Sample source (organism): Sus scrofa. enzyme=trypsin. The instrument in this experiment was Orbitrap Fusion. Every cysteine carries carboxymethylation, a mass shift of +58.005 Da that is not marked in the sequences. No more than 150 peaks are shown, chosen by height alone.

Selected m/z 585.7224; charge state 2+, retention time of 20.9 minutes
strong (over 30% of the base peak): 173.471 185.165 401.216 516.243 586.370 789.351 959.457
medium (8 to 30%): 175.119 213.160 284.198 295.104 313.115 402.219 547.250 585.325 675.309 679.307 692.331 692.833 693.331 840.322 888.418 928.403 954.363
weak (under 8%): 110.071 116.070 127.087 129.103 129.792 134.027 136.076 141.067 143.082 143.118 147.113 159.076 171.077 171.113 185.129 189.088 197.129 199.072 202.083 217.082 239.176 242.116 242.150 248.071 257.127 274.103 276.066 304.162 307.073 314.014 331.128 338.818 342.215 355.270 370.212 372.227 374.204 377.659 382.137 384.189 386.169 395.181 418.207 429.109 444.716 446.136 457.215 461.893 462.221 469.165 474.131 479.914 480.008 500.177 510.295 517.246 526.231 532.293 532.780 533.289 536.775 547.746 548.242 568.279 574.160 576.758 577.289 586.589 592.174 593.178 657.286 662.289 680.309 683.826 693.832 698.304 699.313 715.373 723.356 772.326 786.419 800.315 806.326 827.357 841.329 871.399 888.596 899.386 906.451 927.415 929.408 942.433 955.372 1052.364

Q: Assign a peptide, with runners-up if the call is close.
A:
1. ESNCYDPER [near certain]

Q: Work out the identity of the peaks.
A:
m/z 175.119: y1
m/z 304.162: y2
m/z 401.216: y3
m/z 516.243: y4
m/z 679.307: y5
m/z 840.322: y6
m/z 954.363: y7
m/z 217.082: b2
m/z 331.128: b3
m/z 384.189: y3-NH3
m/z 199.072: b2-H2O
m/z 313.115: b3-H2O
m/z 474.131: b4-H2O
m/z 189.088: a2
m/z 136.076: imm Y
m/z 402.219: y3 M+1
m/z 517.246: y4 M+1
m/z 680.309: y5 M+1
m/z 841.329: y6 M+1
m/z 955.372: y7 M+1
Probable co-eluting peptide: VLAVNQENER [z=2] - b2 213.160, b3 284.198, y3 418.207, y4 547.250, y5 675.309, y6 789.351, y7 888.418, y8 959.457